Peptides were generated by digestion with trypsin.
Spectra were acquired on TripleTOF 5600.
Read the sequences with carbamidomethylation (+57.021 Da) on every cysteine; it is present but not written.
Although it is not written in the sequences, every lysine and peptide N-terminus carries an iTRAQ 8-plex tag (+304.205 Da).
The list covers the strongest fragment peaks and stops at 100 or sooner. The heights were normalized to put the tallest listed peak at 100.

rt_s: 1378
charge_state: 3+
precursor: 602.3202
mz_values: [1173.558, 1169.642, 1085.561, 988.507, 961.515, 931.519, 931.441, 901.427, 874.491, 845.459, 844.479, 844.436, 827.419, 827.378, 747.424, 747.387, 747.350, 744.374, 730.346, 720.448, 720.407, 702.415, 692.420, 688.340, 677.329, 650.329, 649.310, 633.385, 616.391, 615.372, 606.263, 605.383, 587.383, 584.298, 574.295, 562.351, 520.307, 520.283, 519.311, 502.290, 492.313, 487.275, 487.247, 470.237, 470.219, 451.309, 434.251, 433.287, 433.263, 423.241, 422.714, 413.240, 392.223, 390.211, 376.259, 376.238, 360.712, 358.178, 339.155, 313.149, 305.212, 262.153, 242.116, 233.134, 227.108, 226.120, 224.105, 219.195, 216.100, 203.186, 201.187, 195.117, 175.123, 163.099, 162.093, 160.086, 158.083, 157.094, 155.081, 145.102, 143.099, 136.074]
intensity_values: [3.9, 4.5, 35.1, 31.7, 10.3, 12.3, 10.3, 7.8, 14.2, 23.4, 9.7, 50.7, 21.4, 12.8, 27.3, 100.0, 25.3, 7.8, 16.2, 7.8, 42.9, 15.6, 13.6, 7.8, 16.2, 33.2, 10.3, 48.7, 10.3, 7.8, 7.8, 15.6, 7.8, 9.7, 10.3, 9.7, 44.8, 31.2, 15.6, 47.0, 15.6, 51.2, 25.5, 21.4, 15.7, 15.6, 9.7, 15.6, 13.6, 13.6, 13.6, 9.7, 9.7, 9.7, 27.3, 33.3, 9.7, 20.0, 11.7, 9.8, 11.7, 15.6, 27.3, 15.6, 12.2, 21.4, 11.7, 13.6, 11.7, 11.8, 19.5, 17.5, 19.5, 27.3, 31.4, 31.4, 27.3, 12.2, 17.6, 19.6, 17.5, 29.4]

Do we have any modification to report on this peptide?
No modification to report.

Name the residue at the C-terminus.
Residue: arginine (R).

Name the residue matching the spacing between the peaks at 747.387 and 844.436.
They sit 97.049 apart, and that matches proline (P) (residue mass 97.053).

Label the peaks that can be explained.
imm(Y) (136.074), int. SPG-18 (224.105), int. SPG (242.116), y2 (262.153), whole tag (305.212), int. PQS (313.149), int. PPY (358.178), y3 (390.211), y7^2 (422.714), b2 (433.263), y4-17 (470.237), a3 (492.313), b3-18 (502.290), b3 (520.307), b4-18 (615.372), b4 (633.385), y5 (650.329), a5 (692.420), b5-18 (702.415), b5 (720.407), y6-17 (730.346), y6 (747.387), y7-17 (827.419), y7 (844.436), b7 (874.491), b8 (961.515)

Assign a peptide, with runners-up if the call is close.
AGSISPGSPPYPQSR
Confidence in the match: very high, 99%